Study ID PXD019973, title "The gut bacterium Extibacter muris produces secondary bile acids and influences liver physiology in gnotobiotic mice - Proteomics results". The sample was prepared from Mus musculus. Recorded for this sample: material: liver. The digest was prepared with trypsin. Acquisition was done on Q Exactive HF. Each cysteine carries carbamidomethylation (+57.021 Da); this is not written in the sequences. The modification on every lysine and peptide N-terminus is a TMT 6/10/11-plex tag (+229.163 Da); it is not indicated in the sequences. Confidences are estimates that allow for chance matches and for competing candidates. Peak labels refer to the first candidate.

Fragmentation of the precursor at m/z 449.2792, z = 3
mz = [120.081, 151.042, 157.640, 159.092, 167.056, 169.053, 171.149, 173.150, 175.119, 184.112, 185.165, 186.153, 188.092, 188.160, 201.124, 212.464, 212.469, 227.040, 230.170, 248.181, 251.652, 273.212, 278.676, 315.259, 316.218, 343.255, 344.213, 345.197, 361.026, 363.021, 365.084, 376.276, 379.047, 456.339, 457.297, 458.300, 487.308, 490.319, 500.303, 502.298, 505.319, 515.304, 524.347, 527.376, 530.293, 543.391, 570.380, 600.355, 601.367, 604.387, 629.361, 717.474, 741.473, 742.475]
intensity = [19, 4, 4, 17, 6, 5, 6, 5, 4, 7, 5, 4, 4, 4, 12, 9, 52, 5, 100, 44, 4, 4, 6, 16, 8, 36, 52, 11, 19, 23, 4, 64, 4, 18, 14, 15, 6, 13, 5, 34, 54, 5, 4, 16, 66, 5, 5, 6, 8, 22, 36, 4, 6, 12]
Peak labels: 230.17 (cleaved tag); 530.29 (b2); 376.28 (y1); 505.32 (y2); 344.21 (b1); 629.36 (b3); 502.30 (a2); 604.39 (y3); 159.09 (imm W); 316.22 (a1); 601.37 (a3); 487.31 (y2-H2O); 717.47 (y4)
Top hit: NWVLVEK - 99%
PTMs: only the fixed ones
Elemental formula: C58[13C]8H106N12[15N]2O15
Calculated mass: 1344.8171 Da
Matched intensity: 51%
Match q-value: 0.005
Protein: Adenosine kinase (Adk, P55264)
Residues: 171-177
Residues the ladder does not order: none